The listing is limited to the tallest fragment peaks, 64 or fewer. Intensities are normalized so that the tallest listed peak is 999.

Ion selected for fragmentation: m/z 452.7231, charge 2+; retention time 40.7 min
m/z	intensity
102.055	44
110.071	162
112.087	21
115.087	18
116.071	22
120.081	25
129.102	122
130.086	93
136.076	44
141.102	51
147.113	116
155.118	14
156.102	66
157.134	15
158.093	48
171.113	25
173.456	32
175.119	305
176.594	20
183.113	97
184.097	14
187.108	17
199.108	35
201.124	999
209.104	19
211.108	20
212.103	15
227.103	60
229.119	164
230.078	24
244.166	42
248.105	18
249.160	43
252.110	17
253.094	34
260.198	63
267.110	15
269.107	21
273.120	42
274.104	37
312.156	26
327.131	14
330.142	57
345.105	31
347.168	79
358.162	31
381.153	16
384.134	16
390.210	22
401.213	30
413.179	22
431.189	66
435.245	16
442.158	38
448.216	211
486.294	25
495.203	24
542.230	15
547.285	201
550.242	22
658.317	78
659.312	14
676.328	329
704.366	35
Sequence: DIEVTGDR
Certainty: 0.99
Explained intensity: 61%
Backbone bonds with an ion: 5 of 7
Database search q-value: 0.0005
Labelled peaks:
- 175.119: y1
- 347.168: y3
- 448.216: y4
- 547.285: y5
- 676.328: y6
- 229.119: b2
- 358.162: b3
- 158.093: y1-NH3
- 273.120: y2-NH3
- 330.142: y3-NH3
- 431.189: y4-NH3
- 658.317: y6-H2O
- 211.108: b2-H2O
- 201.124: a2
- 274.104: int(TGD)
- 102.055: immonium E
- 112.087: immonium R-NH3

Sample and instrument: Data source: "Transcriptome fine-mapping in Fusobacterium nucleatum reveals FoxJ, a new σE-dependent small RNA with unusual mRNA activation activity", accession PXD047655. The biological material was derived from Fusobacterium nucleatum subsp. nucleatum ATCC 23726. The sample: strain: ATCC 23726; material: cells; genome: NZ_CP028109.1. Proteolytic enzyme: trypsin. Precursors were fragmented using HCD; instrument: Orbitrap Fusion.